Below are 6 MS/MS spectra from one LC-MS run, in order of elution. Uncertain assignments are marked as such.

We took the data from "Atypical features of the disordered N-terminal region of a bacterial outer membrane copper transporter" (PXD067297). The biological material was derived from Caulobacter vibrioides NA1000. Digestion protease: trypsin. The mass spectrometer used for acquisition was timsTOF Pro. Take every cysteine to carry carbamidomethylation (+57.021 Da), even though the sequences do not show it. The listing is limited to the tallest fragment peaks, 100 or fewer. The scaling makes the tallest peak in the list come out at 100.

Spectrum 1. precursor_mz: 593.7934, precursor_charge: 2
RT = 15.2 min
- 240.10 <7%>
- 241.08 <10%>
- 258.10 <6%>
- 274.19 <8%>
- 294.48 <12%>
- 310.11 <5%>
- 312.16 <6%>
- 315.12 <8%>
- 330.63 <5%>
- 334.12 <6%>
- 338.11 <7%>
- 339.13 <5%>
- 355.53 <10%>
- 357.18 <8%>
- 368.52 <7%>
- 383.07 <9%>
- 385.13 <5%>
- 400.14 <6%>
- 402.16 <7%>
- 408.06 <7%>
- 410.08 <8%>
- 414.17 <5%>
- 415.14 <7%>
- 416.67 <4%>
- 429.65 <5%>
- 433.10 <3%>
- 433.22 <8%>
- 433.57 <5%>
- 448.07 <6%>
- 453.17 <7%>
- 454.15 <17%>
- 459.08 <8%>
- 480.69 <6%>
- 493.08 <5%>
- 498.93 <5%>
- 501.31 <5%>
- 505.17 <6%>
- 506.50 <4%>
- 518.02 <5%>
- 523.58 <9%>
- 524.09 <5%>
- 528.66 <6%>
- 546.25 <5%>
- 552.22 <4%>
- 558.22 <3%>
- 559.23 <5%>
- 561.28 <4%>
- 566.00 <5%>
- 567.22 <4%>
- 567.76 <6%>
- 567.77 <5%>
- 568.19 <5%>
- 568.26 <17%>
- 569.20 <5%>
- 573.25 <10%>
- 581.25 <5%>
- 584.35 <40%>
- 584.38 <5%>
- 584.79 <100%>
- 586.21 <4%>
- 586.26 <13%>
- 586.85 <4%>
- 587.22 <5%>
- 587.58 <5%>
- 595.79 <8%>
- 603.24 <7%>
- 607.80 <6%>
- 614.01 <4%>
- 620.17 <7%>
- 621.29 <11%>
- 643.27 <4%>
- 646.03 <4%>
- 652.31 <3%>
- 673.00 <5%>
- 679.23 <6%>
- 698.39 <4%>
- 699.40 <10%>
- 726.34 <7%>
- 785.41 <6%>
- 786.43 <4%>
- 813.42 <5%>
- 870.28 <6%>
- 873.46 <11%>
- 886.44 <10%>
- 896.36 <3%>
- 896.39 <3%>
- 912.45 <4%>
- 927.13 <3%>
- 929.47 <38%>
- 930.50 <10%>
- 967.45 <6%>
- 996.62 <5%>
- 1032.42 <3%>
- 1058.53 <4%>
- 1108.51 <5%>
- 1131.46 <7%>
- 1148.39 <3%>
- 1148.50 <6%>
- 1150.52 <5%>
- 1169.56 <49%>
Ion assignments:
584.79: precursor-H2O^2+
584.35: y5
929.47: y9
241.08: b2-NH3
274.19: y2
240.10: b2-H2O
603.24: b6
402.16: b4
785.41: y7
385.13: b4-NH3
698.39: y6
912.45: y9-NH3
1058.53: y10
586.21: b6-NH3
896.36: b9-NH3
What it could be: {"QQ(+0.98)GSSNPNVVR": 0.95}
Matched intensity: 30%

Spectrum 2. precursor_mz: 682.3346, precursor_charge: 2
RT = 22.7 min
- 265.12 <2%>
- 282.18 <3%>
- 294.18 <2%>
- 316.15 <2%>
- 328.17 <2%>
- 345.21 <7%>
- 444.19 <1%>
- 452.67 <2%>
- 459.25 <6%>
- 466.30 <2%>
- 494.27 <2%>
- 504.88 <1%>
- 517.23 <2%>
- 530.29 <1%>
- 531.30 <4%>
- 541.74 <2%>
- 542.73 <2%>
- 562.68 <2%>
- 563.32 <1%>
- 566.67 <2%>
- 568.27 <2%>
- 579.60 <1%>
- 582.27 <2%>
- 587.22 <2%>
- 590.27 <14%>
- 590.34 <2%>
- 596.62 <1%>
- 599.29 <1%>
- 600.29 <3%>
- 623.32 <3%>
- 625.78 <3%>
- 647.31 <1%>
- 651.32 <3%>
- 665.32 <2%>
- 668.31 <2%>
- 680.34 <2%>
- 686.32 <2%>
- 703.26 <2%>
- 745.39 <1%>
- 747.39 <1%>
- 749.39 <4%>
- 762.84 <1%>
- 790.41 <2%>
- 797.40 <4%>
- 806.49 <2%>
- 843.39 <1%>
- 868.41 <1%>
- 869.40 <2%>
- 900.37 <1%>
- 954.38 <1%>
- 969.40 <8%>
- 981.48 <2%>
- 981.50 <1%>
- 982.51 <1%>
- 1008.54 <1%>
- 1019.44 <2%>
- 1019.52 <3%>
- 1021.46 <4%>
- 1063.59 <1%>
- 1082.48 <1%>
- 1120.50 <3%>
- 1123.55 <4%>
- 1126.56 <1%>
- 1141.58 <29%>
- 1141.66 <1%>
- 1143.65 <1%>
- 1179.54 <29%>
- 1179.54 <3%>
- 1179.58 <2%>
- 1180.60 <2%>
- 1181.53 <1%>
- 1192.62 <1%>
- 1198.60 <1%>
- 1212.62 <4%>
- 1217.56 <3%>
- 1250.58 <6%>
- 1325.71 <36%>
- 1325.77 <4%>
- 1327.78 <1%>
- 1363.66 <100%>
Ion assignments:
1363.66: precursor
1179.54: y11
590.27: y11^2+
969.40: y9
345.21: y3
1250.58: y12
459.25: y4
282.18: b3
1217.56: b12
541.74: y10^2+
1019.44: b10
466.30: b5
745.39: y7
1082.48: y10
530.29: y5
What it could be: {"IAPLADSQANPTK + a potassium ion in place of a proton (+37.956 Da) (site open)": 0.90}

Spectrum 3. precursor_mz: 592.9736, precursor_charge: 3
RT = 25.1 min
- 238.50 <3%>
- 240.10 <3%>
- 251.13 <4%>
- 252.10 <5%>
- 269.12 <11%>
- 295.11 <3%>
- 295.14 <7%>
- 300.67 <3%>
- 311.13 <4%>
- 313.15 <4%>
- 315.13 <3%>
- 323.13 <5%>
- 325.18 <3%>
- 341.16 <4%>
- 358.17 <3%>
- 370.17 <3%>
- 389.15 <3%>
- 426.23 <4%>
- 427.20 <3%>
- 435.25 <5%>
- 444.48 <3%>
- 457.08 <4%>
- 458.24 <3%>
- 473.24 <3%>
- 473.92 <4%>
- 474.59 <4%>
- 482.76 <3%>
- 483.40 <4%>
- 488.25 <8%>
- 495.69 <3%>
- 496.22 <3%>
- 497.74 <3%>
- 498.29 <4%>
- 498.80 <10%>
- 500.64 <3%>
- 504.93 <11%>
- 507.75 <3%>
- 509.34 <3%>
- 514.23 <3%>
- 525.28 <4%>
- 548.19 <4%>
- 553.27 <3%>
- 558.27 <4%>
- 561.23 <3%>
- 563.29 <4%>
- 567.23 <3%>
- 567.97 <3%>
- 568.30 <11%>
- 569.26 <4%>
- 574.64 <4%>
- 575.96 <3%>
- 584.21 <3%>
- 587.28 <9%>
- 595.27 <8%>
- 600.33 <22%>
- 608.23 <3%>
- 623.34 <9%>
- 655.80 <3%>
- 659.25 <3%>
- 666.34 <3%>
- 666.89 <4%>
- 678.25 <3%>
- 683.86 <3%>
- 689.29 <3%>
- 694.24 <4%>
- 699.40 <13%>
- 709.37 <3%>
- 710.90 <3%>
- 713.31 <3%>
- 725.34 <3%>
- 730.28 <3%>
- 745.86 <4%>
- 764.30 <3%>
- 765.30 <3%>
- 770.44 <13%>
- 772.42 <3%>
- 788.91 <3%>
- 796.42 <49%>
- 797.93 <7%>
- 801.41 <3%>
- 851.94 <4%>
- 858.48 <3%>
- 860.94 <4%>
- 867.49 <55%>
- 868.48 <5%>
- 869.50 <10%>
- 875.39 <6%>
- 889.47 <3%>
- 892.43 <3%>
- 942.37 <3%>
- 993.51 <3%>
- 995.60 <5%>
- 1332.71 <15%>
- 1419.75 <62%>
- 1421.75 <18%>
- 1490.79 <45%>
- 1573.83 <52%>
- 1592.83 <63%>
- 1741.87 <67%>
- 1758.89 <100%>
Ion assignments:
1419.75: y14
867.49: y9
1573.83: y16-H2O
796.42: y16^2+
1490.79: y15
600.33: y6
1332.71: y13
699.40: y7
770.44: y8
269.12: b3-H2O
623.34: y12^2+
995.60: y10
851.94: y17-NH3^2+
498.29: y10^2+
300.67: y6^2+
892.43: b9-H2O
765.30: b8-NH3
358.17: b4
514.23: b6-H2O
427.20: b5-H2O
What it could be: {"GQTASSSYKPAVLSN(-17.03)GVK": 0.70}

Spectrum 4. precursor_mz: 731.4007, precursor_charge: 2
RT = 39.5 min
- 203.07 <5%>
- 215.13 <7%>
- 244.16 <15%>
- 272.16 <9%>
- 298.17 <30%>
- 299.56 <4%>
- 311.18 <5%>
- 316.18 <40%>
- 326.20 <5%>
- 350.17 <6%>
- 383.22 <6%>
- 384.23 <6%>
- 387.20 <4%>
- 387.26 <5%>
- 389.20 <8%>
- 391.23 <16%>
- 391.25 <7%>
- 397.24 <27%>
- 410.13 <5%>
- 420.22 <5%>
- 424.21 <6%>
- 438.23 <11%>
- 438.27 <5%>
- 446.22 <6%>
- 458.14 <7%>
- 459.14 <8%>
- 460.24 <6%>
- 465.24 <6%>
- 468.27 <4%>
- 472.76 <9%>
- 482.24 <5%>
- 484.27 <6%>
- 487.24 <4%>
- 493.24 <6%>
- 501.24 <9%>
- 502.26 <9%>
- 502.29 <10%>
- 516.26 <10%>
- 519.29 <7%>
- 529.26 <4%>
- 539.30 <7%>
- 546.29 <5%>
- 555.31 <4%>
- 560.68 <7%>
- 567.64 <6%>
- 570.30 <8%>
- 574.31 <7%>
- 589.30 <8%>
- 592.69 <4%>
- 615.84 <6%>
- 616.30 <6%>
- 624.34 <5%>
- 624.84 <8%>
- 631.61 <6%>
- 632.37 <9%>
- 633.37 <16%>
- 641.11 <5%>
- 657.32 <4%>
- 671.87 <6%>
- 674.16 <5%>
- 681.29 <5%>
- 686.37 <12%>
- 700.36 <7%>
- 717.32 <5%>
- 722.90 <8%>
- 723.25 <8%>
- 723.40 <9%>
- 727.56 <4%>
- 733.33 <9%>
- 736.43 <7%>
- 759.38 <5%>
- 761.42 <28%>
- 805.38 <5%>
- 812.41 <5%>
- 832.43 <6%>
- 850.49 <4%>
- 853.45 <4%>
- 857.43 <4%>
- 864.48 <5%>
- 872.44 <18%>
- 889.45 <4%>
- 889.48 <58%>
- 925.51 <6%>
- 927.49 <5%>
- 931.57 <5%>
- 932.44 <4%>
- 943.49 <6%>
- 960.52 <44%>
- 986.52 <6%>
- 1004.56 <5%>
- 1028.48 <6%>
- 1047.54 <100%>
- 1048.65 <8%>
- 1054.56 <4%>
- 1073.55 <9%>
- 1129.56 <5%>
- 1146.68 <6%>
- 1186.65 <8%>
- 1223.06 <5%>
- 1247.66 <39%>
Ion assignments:
1047.54: y9
889.48: y7
960.52: y8
316.18: b3
1247.66: y11
298.17: b3-H2O
761.42: y6
397.24: b4-H2O
872.44: y7-NH3
391.23: y3
244.16: y2
502.29: b5
502.26: y4-NH3
632.37: y5
723.40: precursor-NH3^2+ 13C
722.90: precursor-NH3^2+
519.29: y4
484.27: b5-H2O
943.49: y8-NH3
671.87: y12-H2O^2+
925.51: b9-H2O
624.34: y11^2+
812.41: b8-H2O
1054.56: b10-NH3
555.31: b6-H2O
What it could be: {"TITVSAQQ(+0.98)LQFPK": 0.99}
Matched intensity: 52%

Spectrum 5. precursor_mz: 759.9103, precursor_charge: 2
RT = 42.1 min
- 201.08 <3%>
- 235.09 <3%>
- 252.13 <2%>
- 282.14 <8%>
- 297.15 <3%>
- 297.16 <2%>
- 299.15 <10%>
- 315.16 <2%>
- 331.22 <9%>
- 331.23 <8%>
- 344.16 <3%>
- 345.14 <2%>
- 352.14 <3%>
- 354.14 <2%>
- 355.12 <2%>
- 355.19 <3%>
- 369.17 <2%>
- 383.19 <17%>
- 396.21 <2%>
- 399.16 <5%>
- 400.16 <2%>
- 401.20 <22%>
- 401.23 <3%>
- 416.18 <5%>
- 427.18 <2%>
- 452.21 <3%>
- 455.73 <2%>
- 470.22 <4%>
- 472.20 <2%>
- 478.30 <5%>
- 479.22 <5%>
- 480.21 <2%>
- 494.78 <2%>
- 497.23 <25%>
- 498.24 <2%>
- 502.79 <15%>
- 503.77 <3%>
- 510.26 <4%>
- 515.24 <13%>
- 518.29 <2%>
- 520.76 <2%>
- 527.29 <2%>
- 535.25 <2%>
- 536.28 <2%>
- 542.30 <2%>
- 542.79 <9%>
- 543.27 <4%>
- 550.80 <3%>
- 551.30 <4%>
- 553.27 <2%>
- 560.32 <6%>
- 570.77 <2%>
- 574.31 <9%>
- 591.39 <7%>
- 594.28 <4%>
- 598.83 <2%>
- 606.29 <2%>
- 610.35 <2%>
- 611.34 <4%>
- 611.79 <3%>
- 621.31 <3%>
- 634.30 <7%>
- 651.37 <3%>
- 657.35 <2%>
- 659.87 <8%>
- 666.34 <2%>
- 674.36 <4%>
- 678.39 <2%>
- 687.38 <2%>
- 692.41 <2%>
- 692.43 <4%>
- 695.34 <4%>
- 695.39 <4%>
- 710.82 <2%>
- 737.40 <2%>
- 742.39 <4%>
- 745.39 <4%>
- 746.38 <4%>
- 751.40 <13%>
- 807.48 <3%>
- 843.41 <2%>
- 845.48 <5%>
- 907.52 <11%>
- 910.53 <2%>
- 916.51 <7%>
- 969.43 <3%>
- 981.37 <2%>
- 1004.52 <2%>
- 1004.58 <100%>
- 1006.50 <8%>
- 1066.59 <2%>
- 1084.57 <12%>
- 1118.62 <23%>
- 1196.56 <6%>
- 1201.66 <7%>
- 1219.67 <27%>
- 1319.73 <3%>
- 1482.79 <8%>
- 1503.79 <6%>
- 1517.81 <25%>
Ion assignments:
1004.58: y9
1219.67: y11
497.23: b5-H2O
1118.62: y10
401.20: b4
383.19: b4-H2O
502.79: y9^2+
515.24: b5
751.40: precursor-NH3^2+
907.52: y8
331.23: y3
659.87: y12^2+
282.14: b3-H2O
1201.66: y11-H2O
591.39: y5
478.30: y4
692.43: y6
594.28: b6-H2O
551.30: y10-NH3^2+
695.34: b7-H2O
695.39: y13^2+
201.08: b2
550.80: y10-H2O^2+
610.35: y11^2+
What it could be: {"Q(+0.98)AVTNPTNTLFAIK": 0.99}
Matched intensity: 54%

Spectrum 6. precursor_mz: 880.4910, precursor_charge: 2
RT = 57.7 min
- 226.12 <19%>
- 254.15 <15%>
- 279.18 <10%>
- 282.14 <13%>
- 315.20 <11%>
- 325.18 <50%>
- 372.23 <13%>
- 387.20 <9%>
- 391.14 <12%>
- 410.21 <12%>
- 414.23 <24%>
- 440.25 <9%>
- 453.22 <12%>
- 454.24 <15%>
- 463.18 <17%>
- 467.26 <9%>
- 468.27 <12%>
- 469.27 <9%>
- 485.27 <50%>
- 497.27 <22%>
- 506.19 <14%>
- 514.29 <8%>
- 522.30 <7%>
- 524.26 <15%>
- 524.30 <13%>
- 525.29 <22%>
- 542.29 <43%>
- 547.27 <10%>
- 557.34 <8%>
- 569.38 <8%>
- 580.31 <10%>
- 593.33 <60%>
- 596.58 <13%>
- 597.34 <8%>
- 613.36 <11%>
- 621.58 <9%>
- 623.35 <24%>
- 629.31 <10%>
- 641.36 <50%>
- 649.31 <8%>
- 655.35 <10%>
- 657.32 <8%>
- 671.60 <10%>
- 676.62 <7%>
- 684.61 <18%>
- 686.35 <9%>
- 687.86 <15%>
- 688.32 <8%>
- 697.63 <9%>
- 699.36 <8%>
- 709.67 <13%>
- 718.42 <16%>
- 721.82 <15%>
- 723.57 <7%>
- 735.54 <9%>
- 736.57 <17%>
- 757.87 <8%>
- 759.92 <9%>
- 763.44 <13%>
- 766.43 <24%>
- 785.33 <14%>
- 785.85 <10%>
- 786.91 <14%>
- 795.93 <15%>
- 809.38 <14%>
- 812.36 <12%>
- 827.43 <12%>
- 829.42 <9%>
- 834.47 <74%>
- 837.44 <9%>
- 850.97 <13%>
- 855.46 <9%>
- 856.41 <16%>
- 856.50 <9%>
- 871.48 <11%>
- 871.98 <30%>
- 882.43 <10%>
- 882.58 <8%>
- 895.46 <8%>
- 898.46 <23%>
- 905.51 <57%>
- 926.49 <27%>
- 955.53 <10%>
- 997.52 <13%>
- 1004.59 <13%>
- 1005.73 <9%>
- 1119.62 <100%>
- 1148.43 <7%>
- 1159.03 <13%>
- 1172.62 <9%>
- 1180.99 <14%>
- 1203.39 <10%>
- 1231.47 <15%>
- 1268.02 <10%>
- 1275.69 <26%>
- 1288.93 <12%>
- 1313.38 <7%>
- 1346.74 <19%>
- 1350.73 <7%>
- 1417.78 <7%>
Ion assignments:
1119.62: y11
834.47: y8
593.33: y5
905.51: y9
325.18: b4-H2O
485.27: b6
641.36: b8
542.29: b7
871.98: precursor-NH3^2+
926.49: b11
1275.69: y13
414.23: b5
623.35: b8-H2O
1346.74: y14
763.44: y7
997.52: b12
1004.59: y10
613.36: a8
871.48: precursor-H2O^2+
855.46: b10
759.92: y16^2+
467.26: b6-H2O
837.44: b10-H2O
522.30: y4
1417.78: y15
What it could be: {"AVATAAGVDVAAAVAFLSR": 0.99}
Matched intensity: 46% | Peptide ends: one end was not made by the enzyme